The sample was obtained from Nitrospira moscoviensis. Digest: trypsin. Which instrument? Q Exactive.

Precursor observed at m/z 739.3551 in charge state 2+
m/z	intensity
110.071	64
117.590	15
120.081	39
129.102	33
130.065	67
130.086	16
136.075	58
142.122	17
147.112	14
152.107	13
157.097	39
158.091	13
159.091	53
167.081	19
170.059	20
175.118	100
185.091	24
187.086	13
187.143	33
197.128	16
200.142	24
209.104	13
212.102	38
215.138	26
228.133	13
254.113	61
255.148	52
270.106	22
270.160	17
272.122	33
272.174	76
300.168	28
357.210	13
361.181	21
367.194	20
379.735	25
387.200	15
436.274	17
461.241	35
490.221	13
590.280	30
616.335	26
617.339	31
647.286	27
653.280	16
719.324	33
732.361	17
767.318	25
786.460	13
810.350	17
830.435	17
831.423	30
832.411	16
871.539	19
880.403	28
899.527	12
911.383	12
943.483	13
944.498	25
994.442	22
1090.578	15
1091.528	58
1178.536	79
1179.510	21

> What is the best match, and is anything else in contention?
WLSPNLNYEADR [near certain, 99%]

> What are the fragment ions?
y1 at 175.118, y10 at 1178.536, a2 at 272.174, immonium Y at 136.075, y9 at 1091.528, immonium W at 159.091, b2 at 300.168, y7 at 880.403, y6 at 767.318, y8 at 994.442, y3 at 361.181, y5 at 653.280, b3 at 387.200, y4 at 490.221, y1-NH3 at 158.091
Another precursor seems to contribute: PSSIFIVDSSPAVR, charge 2, m/z 737.90; its peaks: b2 at 185.091, b3 at 272.122, y6 at 616.335, y8 at 830.435, y10 at 1090.578